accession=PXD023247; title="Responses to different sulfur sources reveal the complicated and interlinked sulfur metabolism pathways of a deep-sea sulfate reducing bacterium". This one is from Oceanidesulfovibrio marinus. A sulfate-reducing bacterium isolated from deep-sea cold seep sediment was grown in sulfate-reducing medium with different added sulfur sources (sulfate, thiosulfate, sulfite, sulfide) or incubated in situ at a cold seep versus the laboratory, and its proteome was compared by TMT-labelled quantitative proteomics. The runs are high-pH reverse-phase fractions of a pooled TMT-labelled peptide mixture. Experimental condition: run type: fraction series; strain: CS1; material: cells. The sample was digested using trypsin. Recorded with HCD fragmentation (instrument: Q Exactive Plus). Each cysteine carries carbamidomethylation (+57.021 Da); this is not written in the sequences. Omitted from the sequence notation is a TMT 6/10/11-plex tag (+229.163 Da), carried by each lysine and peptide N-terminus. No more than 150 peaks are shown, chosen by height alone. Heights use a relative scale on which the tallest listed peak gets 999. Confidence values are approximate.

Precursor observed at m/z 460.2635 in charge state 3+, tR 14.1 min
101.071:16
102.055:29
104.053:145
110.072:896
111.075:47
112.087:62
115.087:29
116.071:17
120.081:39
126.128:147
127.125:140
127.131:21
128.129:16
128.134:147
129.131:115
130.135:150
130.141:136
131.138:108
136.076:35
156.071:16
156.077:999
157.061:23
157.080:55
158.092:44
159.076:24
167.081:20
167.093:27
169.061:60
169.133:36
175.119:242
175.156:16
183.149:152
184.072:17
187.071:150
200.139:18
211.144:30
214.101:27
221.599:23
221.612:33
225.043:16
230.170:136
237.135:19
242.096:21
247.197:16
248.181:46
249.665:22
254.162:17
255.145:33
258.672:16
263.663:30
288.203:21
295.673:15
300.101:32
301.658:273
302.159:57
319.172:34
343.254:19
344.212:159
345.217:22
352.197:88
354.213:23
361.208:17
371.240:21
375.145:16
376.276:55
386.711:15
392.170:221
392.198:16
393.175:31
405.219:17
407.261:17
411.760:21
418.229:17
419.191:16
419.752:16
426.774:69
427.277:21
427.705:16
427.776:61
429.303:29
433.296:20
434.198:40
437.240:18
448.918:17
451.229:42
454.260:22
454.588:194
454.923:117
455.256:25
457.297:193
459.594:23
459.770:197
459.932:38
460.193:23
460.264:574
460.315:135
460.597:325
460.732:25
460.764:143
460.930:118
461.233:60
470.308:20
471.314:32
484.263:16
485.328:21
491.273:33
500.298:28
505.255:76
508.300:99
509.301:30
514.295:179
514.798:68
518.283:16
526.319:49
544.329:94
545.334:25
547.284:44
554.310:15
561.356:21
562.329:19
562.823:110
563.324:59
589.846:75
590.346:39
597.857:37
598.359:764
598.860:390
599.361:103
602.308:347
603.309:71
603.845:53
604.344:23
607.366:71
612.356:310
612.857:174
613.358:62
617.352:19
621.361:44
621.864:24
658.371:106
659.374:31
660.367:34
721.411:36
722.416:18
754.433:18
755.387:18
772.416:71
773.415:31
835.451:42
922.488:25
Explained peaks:
imm. H	110.072
imm. H iso1	111.075
imm. R-NH3	112.087
reporter ion	126.128
reporter ion	127.125
reporter ion	127.131
reporter ion	128.129
reporter ion	128.134
reporter ion	129.131
reporter ion	130.135
reporter ion	130.141
reporter ion	131.138
y1	156.077
y1 iso1	157.080
tag ion	230.170
y2-H2O	237.135
internal RP	254.162
y2	255.145
y5-NH3++	295.673
b1	344.212
b1 iso1	345.217
y3	352.197
y6++	361.208
y7++	418.229
a2	429.303
precursor-H2O+++	454.260
precursor-NH3+++	454.588
precursor-NH3+++ iso1	454.923
precursor-NH3+++ iso2	455.256
b2	457.297
precursor+++	460.264
precursor+++ iso1	460.597
precursor+++ iso2	460.930
internal NNVR	484.263
y4-NH3	491.273
y4	508.300
y4 iso1	509.301
b7++	514.295
b7++ iso1	514.798
y9++	518.283
b3-H2O	526.319
b3	544.329
b3 iso1	545.334
b8-NH3++	554.310
b8++	562.823
b8++ iso1	563.324
b9-NH3++	603.845
b9-NH3++ iso1	604.344
y5	607.366
b9++	612.356
b9++ iso1	612.857
b9++ iso2	613.358
b4	658.371
b4 iso1	659.374
y6	721.411
y6 iso1	722.416
b5-NH3	755.387
b5	772.416
b5 iso1	773.415
y7	835.451
y8	922.488
Sequences that fit:
1. NLSNNVRPVH [99%]
PTMs: only the fixed ones
Chemical formula: C56[13C]4H100N19[15N]O17
Termini: one end was not made by the enzyme